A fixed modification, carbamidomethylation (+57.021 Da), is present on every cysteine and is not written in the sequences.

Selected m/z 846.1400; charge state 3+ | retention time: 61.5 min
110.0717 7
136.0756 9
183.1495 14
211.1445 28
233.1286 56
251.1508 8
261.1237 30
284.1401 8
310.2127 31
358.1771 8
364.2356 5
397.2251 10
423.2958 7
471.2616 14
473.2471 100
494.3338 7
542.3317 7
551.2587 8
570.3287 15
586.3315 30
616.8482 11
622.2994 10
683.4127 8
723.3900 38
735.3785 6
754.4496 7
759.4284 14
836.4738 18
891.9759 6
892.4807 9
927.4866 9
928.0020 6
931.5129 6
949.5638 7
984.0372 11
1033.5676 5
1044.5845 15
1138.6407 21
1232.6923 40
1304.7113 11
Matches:
- PYPLVIAGEHNIPWLLHLPGSGR [90%]
PTMs: none
Chemical formula: C120H182N32O29
Error: +9.1 ppm
Protein match: Gamma-glutamylaminecyclotransferase (GGACT, Q9BVM4)
Taxon: Homo sapiens
Measured neutral mass: 2535.398 Da
Matched peaks:
ion	m/z
y5	473.25
a2	233.13
y11	1232.69
y7	723.39
int PLV	310.21
b2	261.12
y6	586.33
int PL	211.14
y21++	1138.64
y8	836.47
b5	570.33
y21+++	759.43
int PL-CO	183.15
b4	471.26
y18++	984.04
y11++	616.85
b12	1304.71
int IPW	397.23
y17++	927.49
immonium Y	136.08
y16++ iso1	892.48
int PW	284.14
b6	683.41
b3	358.18
int LH	251.15
int PLVI	423.30
int PLVIA	494.33
a5	542.33
y9	949.56
b7	754.45
immonium H	110.07
y16++	891.98
y19++	1033.57
int LLH	364.24

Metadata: The analysed material came from Homo sapiens. The peptide ions were fragmented by HCD.